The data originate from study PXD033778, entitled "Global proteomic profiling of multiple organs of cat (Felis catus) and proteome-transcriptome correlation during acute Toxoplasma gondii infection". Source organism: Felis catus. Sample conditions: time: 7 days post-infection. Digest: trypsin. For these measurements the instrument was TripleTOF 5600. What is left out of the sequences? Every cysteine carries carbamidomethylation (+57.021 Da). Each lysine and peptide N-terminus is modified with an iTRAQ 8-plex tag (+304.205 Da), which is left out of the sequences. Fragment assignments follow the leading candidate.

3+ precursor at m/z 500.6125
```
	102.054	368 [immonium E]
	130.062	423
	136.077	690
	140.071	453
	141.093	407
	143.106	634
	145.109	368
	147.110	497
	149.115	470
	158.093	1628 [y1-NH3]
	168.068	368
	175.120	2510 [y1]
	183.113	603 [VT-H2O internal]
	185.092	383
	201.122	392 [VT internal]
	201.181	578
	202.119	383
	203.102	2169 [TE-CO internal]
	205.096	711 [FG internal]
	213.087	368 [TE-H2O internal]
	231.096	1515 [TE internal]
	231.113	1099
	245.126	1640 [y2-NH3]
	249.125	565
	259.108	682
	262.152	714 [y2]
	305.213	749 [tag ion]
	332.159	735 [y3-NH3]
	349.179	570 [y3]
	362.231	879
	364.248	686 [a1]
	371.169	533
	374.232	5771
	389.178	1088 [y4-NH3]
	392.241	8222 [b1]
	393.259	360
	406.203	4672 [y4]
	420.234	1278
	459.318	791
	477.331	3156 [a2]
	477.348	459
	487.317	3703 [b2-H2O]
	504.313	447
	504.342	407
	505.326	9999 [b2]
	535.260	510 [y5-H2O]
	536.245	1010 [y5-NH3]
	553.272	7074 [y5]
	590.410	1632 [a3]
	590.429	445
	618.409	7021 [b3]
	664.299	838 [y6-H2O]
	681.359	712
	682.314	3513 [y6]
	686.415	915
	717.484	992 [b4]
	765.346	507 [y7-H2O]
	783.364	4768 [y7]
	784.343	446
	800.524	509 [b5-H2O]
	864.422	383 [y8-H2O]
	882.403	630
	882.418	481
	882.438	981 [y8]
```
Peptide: SLLVTEFGSSR
Chance of being right: 99%
PTMs: only the fixed ones
Elemental formula: C59[13C]7H110N17[15N]O21
Matched intensity: 77%
Bond coverage: 10 of 10
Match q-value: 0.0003
Taxon: Felis catus
Neutral mass: 1498.816 Da
Residues whose order the peaks leave open: none